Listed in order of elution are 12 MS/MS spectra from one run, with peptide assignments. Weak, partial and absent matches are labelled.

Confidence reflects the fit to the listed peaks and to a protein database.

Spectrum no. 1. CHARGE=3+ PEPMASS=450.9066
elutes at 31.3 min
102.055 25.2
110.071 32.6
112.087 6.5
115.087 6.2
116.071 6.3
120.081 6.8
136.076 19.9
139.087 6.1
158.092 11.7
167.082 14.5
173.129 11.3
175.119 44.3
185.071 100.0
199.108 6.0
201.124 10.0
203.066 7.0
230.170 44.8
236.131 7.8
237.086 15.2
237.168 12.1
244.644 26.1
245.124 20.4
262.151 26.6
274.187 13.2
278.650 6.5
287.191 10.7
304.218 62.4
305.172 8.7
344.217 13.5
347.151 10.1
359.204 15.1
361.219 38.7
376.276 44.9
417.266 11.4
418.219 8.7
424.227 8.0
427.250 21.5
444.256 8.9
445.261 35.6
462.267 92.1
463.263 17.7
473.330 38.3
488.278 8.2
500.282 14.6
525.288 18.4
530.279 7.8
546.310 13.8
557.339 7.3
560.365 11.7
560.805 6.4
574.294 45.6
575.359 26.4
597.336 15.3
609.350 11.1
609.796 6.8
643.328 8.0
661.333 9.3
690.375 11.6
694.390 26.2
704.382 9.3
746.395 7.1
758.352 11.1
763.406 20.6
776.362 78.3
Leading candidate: (+229.16)-GGTESDLTVSR (prob. 99%)
Chemical formula: C52[13C]4H96N15[15N]O22
Mass error: -0.7 ppm
Matched intensity: 43%
Protein: Sarcosine dehydrogenase, mitochondrial (Sardh, Q99LB7)
Taxon: Mus musculus
Fragment ions:
y1 +R 175.119
y2 +S 262.151
y3 +V 361.219
y4 +T 462.267
y6 +DL 690.375
b1 +(+229.16)-G 287.191
b2 +G 344.217
b3 +T 445.261
b5 +ES 661.333
b6 +D 776.362
y1-NH3 158.092
y2-NH3 245.124
y4-H2O 444.256
y5-H2O 557.339
b3-H2O 427.250
b5-H2O 643.328
b6-H2O 758.352
a3 417.266
int. TV-CO 173.129
int. TV 201.124
int. SD 203.066
immonium E 102.055
immonium R-NH3 112.087
cleaved tag 230.170

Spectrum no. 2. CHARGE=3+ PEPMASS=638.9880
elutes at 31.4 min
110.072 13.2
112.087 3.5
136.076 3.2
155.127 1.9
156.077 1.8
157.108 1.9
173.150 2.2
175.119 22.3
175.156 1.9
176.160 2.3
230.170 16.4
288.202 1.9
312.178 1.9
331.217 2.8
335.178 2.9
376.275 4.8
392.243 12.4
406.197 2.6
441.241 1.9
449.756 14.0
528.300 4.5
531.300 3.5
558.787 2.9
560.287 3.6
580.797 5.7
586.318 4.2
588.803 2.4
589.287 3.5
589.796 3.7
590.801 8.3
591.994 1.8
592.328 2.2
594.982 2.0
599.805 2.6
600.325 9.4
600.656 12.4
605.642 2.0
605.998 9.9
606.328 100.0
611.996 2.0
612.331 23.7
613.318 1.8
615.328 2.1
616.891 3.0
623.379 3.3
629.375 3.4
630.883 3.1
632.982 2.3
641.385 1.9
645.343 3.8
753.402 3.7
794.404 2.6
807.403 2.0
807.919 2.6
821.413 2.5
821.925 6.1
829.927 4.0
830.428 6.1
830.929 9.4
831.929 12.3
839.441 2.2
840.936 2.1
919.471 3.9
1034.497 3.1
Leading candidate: (+229.16)-TQS(+79.97)IYDDK(+229.16)NHR (prob. 95%)
Chemical formula: C73[13C]8H130N21[15N]2O28P
Mass error: +1.0 ppm
Matched intensity: 54%
Fragment ions:
y1 +R 175.119
y2 +H 312.178
y4++ +K(+229.16)N 392.243
y5++ +D 449.756
y7++ +YD 588.803
y8++ +I 645.343
b1 +(+229.16)-T 331.217
y1-H2O 157.108
y5-NH3++ 441.241
b3-H3PO4 528.300
b4-H3PO4 641.385
b6-H3PO4 919.471
b7-H3PO4 1034.497
b9-H3PO4++ 753.402
b10-H3PO4++ 821.925
precursor-H3PO4+++ 606.328
precursor-H2O+++ 632.982
immonium H 110.072
immonium R-NH3 112.087
immonium Y 136.076
cleaved tag 230.170

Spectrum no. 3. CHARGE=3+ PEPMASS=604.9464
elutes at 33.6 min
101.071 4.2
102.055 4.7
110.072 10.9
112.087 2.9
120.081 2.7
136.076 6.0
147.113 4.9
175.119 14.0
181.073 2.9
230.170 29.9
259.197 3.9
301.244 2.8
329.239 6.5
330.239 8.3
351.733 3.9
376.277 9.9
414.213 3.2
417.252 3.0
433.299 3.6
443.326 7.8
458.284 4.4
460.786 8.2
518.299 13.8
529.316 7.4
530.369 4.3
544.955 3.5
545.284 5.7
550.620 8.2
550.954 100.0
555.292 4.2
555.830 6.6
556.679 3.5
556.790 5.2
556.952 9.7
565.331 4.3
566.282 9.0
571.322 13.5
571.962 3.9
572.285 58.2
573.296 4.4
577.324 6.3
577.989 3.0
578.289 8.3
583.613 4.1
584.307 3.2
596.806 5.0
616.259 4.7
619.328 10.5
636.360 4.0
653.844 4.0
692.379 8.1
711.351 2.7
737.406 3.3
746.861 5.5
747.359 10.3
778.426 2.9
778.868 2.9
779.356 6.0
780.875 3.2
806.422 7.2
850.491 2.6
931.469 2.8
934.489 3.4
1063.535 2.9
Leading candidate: (+229.16)-FAK(+229.16)DDSDS(+79.97)M(+15.99)SR (prob. 55%); alternatively (+229.16)-FAK(+229.16)DDSDSM(+15.99)S(+79.97)R (prob. 25%); alternatively (+229.16)-FAK(+229.16)DDS(+79.97)DSM(+15.99)SR (prob. 15%)
Positional isomers that this scan does not fully resolve.
Protein: Vasopressin V1a receptor (Avpr1a, Q62463)
Taxon: Mus musculus
Fragment ions for the leading candidate:
y1 +R 175.119
b4++ 460.786
b5++ +D 518.299
b7++ +SD 619.328
b8-H3PO4++ 653.844
precursor-H3PO4+++ 572.285
precursor-CH4SO+++ 583.613
immonium R-NH3 112.087
immonium F 120.081
cleaved tag 230.170

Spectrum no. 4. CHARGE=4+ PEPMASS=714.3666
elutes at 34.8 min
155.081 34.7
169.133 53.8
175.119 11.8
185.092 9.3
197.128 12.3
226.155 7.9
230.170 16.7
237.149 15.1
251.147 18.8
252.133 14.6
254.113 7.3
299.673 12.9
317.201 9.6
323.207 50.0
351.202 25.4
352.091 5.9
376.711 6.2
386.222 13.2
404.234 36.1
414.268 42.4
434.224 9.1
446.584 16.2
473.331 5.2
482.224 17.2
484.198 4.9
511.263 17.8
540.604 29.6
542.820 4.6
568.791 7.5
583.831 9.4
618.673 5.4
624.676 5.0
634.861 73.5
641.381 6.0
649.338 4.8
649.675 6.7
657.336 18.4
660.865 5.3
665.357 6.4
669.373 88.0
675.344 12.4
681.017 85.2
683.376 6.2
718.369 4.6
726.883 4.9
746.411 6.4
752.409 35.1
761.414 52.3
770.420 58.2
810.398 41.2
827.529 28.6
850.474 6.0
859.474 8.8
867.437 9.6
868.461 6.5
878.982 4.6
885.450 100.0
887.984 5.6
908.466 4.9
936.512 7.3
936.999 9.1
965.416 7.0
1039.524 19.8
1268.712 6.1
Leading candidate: (+229.16)-SSPPATDPGPVPSS(+79.97)PSQEPPTK(+229.16)R (prob. 85%); alternatively (+229.16)-SSPPATDPGPVPS(+79.97)SPSQEPPTK(+229.16)R (prob. 10%)
Positional isomers that this scan does not fully resolve.
Chemical formula: C115[13C]8H199N30[15N]2O43P
Mass error: +2.0 ppm
Matched intensity: 71%
Protein: UBX domain-containing protein 1 (Ubxn1, Q922Y1)
Taxon: Mus musculus
Fragment ions for the leading candidate:
y1 +R 175.119
y5 827.529
y5++ 414.268
y7++ +QE 542.820
y9 +PS 1268.712
y9++ 634.861
y12++ +PSS(+79.97) 810.398
y12+++ 540.604
y14++ +PV 908.466
y16+++ +PG 657.336
b1 +(+229.16)-S 317.201
b2 +S 404.234
b5 +PPA 669.373
b6 +T 770.420
b7 +D 885.450
b9 +PG 1039.524
y12-H3PO4++ 761.414
y14-H3PO4++ 859.474
y15-H3PO4++ 887.984
y16-H3PO4++ 936.512
b2-H2O 386.222
b6-H2O 752.409
b7-H2O 867.437
a5 641.381
int. PG 155.081
int. PV-CO 169.133
int. SP 185.092
int. PV 197.128
int. PGP 252.133
int. PGPV 351.202
int. PSS(+79.97) 352.091
int. PPATD 482.224
cleaved tag 230.170

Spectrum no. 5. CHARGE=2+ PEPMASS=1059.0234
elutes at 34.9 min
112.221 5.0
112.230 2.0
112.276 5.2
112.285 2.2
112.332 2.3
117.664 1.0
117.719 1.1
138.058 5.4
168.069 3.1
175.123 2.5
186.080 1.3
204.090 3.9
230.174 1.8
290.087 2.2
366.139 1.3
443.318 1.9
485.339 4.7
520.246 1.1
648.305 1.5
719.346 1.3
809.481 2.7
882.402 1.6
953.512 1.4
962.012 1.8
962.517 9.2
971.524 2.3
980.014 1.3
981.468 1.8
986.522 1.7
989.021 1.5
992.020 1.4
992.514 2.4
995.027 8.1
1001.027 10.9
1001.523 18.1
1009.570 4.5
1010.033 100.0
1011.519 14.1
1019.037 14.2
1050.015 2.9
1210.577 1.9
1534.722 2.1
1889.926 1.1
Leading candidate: (+229.16)-VRPASS(+79.97)AASVYAGAGGSGSR (prob. 55%); alternatively (+229.16)-VRPAS(+79.97)SAASVYAGAGGSGSR (prob. 35%)
Positional isomers that this scan does not fully resolve.
Protein: Keratin, type I cytoskeletal 18 (Krt18, P05784)
Taxon: Mus musculus
Fragment ions for the leading candidate:
y6 520.246
y8 +GA 648.305
y9 +A 719.346
y10 +Y 882.402
y11 +V 981.468
y14 +AAS 1210.577
b2 +(+229.16)-VR 485.339
y18-H3PO4 1534.722
b6-H3PO4 809.481
precursor-H3PO4++ 1010.033
precursor-H2O++ 1050.015

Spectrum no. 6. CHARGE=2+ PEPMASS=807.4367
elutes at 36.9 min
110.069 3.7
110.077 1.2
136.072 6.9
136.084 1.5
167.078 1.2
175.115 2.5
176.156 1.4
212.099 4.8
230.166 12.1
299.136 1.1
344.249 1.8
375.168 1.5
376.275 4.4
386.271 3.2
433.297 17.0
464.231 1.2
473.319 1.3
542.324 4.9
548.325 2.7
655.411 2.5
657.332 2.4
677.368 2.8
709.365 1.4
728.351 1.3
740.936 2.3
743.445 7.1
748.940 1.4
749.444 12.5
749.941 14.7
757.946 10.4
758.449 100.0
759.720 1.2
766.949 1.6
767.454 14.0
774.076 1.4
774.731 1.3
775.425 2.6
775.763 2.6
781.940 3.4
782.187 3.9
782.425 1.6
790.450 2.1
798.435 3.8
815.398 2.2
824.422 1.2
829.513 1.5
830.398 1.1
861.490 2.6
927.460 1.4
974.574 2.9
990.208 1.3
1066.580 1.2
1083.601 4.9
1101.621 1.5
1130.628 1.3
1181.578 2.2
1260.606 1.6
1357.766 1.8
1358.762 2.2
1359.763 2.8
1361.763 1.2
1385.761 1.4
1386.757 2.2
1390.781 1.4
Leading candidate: (+229.16)-RSS(+79.97)LAIEDGK(+229.16) (prob. 60%); alternatively (+229.16)-RS(+79.97)SLAIEDGK(+229.16) (prob. 40%)
Positional isomers that this scan does not fully resolve.
Protein: Pleckstrin homology domain-containing family G member 3 (Plekhg3, Q4VAC9)
Taxon: Mus musculus
Fragment ions for the leading candidate:
y1 +K(+229.16) 376.275
y2 +G 433.297
y3 +D 548.325
y4 +E 677.368
y5 +I 790.450
y6 +A 861.490
y7 +L 974.574
b1 +(+229.16)-R 386.271
b5 824.422
b8 +IED 1181.578
y9-H3PO4 1130.628
b3-H3PO4 542.324
b4-H3PO4 655.411
b8-H3PO4 1083.601
precursor-H3PO4++ 758.449
precursor-H2O++ 798.435

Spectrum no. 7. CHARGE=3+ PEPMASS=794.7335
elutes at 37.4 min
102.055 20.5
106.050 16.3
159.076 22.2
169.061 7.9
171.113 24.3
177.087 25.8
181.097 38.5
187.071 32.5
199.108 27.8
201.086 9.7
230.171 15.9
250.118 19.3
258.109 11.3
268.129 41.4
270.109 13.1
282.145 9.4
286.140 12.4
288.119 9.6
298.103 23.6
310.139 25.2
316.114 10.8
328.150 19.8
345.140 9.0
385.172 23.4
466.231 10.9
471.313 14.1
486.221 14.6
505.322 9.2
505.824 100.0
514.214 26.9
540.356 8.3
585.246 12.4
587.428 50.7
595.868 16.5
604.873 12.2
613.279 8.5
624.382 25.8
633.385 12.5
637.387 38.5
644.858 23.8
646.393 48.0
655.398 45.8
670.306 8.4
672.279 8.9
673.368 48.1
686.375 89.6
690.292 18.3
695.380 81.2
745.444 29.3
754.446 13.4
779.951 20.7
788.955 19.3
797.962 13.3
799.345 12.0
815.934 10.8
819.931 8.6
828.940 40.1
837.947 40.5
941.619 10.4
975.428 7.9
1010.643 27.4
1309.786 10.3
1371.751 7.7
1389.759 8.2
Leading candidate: (+229.16)-K(+229.16)PASVS(+79.97)PTTPTSPTEGEAS (prob. 99%)
Chemical formula: C93[13C]8H167N22[15N]2O39P
Mass error: +0.7 ppm
Matched intensity: 55%
Protein: Cytoplasmic dynein 1 light intermediate chain 1 (Dync1li1, Q8R1Q8)
Taxon: Mus musculus
Fragment ions:
y1 +S 106.050
y2 +A 177.087
y7 690.292
y10 +PTS 975.428
b1 +(+229.16)-K(+229.16) 587.428
b5 941.619
b5++ 471.313
y2-H2O 159.076
y3-H2O 288.119
y4-H2O 345.140
y7-H2O 672.279
b6-H3PO4 1010.643
b6-H3PO4++ 505.824
b8-H3PO4++ 604.873
b8-H2O++ 644.858
b9-H3PO4 1309.786
b9-H2O 1389.759
b9-H3PO4++ 655.398
b9-H2O++ 695.380
b11-H3PO4++ 754.446
b12-H3PO4++ 797.962
b12-H2O++ 837.947
int. GEA 258.109
int. PTS-H2O 268.129
int. PTS 286.140
int. EGE-H2O 298.103
int. PTE-H2O 310.139
int. EGE 316.114
int. PTE 328.150
int. PTEG 385.172
int. PTEGE 514.214
int. PTSPTE 613.279
immonium E 102.055
cleaved tag 230.171

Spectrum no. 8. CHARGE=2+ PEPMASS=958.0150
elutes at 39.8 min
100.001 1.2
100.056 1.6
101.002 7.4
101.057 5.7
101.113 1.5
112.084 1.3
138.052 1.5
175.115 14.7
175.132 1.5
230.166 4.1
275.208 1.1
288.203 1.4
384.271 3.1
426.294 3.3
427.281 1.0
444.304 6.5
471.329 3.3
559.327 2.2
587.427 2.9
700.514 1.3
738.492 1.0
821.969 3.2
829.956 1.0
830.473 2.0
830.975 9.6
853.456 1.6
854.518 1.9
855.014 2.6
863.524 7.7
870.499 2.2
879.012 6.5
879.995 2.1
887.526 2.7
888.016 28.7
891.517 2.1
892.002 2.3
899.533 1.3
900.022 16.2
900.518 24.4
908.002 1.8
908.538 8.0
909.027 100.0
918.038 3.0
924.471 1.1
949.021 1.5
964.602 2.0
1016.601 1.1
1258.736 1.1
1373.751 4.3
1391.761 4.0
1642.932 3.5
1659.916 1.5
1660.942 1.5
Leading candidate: (+229.16)-K(+229.16)LSC(+57.02)S(+79.97)LEDLRR (prob. 55%); alternatively (+229.16)-K(+229.16)LS(+79.97)C(+57.02)SLEDLRR (prob. 40%)
Positional isomers that this scan does not fully resolve.
Protein: Liprin-beta-2 (Ppfibp2, O35711)
Taxon: Mus musculus
Fragment ions for the leading candidate:
y3 +LRR 444.304
y4 +D 559.327
b1 +(+229.16)-K(+229.16) 587.427
b2 +L 700.514
y3-H2O 426.294
y3-NH3 427.281
b5-H3PO4 1016.601
b7-H3PO4 1258.736
b8-H3PO4 1373.751
b10-H3PO4 1642.932
b10-H3PO4++ 821.969
precursor-H3PO4++ 909.027
precursor-H2O++ 949.021

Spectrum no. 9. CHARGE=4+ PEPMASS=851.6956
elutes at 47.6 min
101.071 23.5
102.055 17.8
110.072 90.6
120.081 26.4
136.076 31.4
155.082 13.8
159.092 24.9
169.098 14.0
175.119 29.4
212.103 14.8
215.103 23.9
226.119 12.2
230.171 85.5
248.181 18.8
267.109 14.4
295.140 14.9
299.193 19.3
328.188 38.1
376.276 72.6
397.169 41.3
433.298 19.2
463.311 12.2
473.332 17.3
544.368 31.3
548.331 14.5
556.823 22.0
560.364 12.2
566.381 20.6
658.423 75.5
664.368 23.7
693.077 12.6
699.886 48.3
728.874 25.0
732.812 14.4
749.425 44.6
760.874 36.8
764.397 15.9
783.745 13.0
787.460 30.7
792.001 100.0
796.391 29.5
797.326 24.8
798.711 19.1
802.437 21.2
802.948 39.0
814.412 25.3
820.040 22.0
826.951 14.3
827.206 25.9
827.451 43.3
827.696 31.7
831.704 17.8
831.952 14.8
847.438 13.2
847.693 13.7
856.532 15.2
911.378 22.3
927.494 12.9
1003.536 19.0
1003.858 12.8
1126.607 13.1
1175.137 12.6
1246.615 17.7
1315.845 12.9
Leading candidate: (+229.16)-S(+79.97)PGSGSQSSGWHEVEPGLPSPSTLK(+229.16)K(+229.16) (prob. 85%); alternatively something else (prob. 15%)
Chemical formula: C138[13C]12H239N35[15N]3O49P
Mass error: +3.0 ppm
Matched intensity: 46%
Protein: Nuclear factor 1 A-type (Nfia, Q02780)
Taxon: Mus musculus
Fragment ions:
y1 +K(+229.16) 376.276
y6++ 566.381
y8 +PS 1315.845
y8++ 658.423
y11++ +PGL 792.001
y12++ +E 856.532
y15+++ +HEV 693.077
b1 +(+229.16)-S(+79.97) 397.169
b12++ 732.812
b13++ +E 797.326
b15++ +VE 911.378
precursor-H3PO4++++ 827.206
precursor-NH3++++ 847.438
immonium Q 101.071
immonium E 102.055
immonium H 110.072
immonium W 159.092
cleaved tag 230.171
precursor-H3PO4++++ isotope 827.451
precursor-H3PO4++++ 2nd isotope 827.696
precursor-NH3++++ isotope 847.693

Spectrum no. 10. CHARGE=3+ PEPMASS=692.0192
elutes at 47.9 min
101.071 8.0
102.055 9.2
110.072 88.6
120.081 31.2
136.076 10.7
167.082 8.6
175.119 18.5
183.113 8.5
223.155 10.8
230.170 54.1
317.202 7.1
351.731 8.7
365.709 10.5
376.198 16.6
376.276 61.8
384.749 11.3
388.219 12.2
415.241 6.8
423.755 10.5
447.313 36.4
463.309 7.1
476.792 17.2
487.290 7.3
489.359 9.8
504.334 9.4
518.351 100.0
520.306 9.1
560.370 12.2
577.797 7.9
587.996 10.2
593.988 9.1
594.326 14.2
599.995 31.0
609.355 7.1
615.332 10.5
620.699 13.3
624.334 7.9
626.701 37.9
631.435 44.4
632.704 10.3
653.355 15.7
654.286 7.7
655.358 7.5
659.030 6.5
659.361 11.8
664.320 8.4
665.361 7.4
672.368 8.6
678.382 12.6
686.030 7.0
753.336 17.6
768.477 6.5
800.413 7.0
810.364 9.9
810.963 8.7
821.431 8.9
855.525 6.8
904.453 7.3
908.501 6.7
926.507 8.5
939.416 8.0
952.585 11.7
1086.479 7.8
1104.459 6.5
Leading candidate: (+229.16)-SSS(+79.97)S(+79.97)LLASPSHIAAK(+229.16) (prob. 35%); alternatively (+229.16)-SS(+79.97)SS(+79.97)LLASPSHIAAK(+229.16) (prob. 35%); alternatively (+229.16)-SS(+79.97)S(+79.97)SLLASPSHIAAK(+229.16) (prob. 25%)
Positional isomers that this scan does not fully resolve.
Protein: Extended synaptotagmin-2 (Esyt2, Q3TZZ7)
Taxon: Mus musculus
Fragment ions for the leading candidate:
y1 +K(+229.16) 376.276
y2 +A 447.313
y3 +A 518.351
y4 +I 631.435
y5++ +H 384.749
y6 +S 855.525
y7 +P 952.585
y7++ 476.792
y8++ +S 520.306
b1 +(+229.16)-S 317.202
b5-H3PO4 753.336
b8-H2O 1104.459
precursor-H3PO4+++ 659.361
immonium H 110.072
cleaved tag 230.170

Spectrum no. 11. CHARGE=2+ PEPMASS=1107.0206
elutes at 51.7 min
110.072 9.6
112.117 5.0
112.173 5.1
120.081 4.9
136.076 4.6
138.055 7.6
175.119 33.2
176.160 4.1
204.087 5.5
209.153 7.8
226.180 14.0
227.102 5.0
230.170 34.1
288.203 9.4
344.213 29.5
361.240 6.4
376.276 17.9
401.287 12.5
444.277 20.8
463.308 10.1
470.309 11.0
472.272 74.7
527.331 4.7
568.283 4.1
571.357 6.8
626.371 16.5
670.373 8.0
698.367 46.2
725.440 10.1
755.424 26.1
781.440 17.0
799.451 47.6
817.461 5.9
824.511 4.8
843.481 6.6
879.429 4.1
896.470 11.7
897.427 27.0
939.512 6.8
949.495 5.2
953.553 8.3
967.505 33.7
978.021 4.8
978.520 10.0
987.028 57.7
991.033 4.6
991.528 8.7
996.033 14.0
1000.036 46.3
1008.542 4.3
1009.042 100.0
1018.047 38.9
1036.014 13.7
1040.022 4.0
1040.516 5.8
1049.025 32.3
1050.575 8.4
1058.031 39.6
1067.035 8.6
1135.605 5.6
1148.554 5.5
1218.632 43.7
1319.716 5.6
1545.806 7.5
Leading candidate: (+229.16)-NQPEPTAPAT(+79.97)PMTS(+79.97)LLR (prob. 98%)
Chemical formula: C86[13C]4H152N23[15N]O34P2S
Mass error: +2.9 ppm
Matched intensity: 47%
Protein: Sodium- and chloride-dependent GABA transporter 2 (Slc6a13, P31649)
Taxon: Mus musculus
Fragment ions:
y1 +R 175.119
y2 +L 288.203
y3 +L 401.287
y4 +S(+79.97) 568.283
y7 +PMT 897.427
b1 +(+229.16)-N 344.213
b2 +Q 472.272
b4 +PE 698.367
b6 +PT 896.470
b7 +A 967.505
b9 +PA 1135.605
y4-H3PO4 470.309
y5-H3PO4 571.357
y7-H3PO4 799.451
y10-H3PO4 1148.554
b7-H2O 949.495
b10-H3PO4 1218.632
a2 444.277
a4 670.373
a7 939.512
precursor-H3PO4++ 1058.031
int. PE 227.102
cleaved tag 230.170

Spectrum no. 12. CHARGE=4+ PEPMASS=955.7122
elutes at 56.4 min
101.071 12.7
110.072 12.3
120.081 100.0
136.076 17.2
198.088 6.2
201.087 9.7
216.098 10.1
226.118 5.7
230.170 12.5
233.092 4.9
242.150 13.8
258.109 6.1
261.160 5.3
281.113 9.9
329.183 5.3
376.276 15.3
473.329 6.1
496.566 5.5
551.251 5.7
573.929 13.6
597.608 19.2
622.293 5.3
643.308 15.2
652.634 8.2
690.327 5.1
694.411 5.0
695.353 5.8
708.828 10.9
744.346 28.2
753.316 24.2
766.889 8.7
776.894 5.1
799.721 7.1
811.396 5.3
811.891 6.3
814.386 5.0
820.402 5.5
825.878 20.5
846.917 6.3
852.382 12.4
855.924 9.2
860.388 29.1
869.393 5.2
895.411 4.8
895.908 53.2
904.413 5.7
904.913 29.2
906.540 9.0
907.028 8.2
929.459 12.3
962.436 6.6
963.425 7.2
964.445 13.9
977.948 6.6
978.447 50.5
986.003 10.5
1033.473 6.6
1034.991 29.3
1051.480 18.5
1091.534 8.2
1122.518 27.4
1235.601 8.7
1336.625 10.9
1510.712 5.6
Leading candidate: (+229.16)-SS(+79.97)K(+229.16)EEADMAYSAFLLQSSTIAAQVHDGPQEA (prob. 70%); alternatively (+229.16)-S(+79.97)SK(+229.16)EEADMAYSAFLLQSSTIAAQVHDGPQEA (prob. 30%)
Positional isomers that this scan does not fully resolve.
Protein: Polymeric immunoglobulin receptor (Pigr, O70570)
Taxon: Mus musculus
Fragment ions for the leading candidate:
y7 753.316
y8 +V 852.382
y10 +AQ 1051.480
y11 +A 1122.518
y12 +I 1235.601
y15 +SST 1510.712
b7++ 643.308
b8++ +M 708.828
b9++ +A 744.346
b10++ +Y 825.878
b11++ +S 869.393
b12++ +A 904.913
b13++ +F 978.447
b14++ +L 1034.991
b15++ +L 1091.534
y2-H2O 201.087
y9-H2O 962.436
y9-NH3 963.425
y10-H2O 1033.473
b9-H3PO4++ 695.353
b10-H3PO4++ 776.894
b11-H3PO4++ 820.402
b11-H2O++ 860.388
b12-H3PO4++ 855.924
b12-H2O++ 895.908
b13-H3PO4++ 929.459
b14-H3PO4++ 986.003
int. QS-H2O 198.088
int. QS 216.098
int. PQ 226.118
int. LQ 242.150
int. QE 258.109
int. FL 261.160
int. LQS 329.183
immonium Q 101.071
immonium H 110.072
immonium F 120.081
immonium Y 136.076
cleaved tag 230.170

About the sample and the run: Sampled organism(s): Mus musculus. Conditions of this sample: material: liver; extract: phosphopeptides (IMAC enrichment). Proteolysis: trypsin. Acquisition: HCD on Q Exactive Plus.